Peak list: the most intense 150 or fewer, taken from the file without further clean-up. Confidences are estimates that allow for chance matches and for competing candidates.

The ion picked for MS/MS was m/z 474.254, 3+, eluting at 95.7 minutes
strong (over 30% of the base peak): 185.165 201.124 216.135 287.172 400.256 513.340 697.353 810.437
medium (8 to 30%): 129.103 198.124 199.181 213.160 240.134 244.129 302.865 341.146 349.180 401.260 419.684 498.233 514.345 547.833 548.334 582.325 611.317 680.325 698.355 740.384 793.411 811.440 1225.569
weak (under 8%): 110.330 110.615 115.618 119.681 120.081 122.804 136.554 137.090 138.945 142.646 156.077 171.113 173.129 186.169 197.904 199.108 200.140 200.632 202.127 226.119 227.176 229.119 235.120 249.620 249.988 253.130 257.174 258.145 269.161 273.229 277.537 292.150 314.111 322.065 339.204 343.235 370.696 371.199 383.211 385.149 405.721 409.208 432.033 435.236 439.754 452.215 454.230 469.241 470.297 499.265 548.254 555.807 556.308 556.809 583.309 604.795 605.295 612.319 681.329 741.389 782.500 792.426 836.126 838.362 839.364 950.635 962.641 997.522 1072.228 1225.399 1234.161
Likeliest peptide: DLKPENLLLAS[Phospho]K
Assignment confidence: confident
PTMs: phosphorylation on S11
Chemical formula: C60H106N15O22P
Calculated mass: 1419.7374 Da
Share of listed intensity explained: 62%
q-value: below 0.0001
Stretches of unproven order: D1-L2, K3-E5, S11-K12
Fragment ions: 314.111: y2+, 385.149: y3+, 498.233: y4+, 249.620: y4++, 611.317: y5+, 229.119: b2+, 583.309: b5+, 697.353: b6+, 349.180: b6++, 810.437: b7+, 405.721: b7++, 129.103: y1-H2O+, 216.135: y2-H3PO4+, 287.172: y3-H3PO4+, 400.256: y4-H3PO4+, 200.632: y4-H3PO4++, 513.340: y5-H3PO4+, 257.174: y5-H3PO4++, 547.833: y10-H3PO4++, 339.204: b3-H2O+, 680.325: b6-NH3+, 792.426: b7-H2O+, 793.411: b7-NH3+, 201.124: a2+, 199.181: internal-LL-CO, 227.176: internal-LL, 341.146: internal-PEN, 454.230: internal-PENL, 469.241: internal-KPEN, 202.127: a2+ isotope, 401.260: y4-H3PO4+ isotope, 514.345: y5-H3PO4+ isotope, 548.334: y10-H3PO4++ isotope, 612.319: y5+ isotope, 681.329: b6-NH3+ isotope, 698.355: b6+ isotope, 811.440: b7+ isotope

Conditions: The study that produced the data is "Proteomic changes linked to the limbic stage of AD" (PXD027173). The sample was prepared from Homo sapiens. Recorded for this sample: material: brain tissue, entorhinal cortex; clinical group: Alzheimer's disease (Braak stage III-IV); extract: Fe(III)-IMAC phosphopeptide enrichment. Peptides were generated by digestion with trypsin. Tandem mass spectra were obtained on Q Exactive HF by means of HCD fragmentation.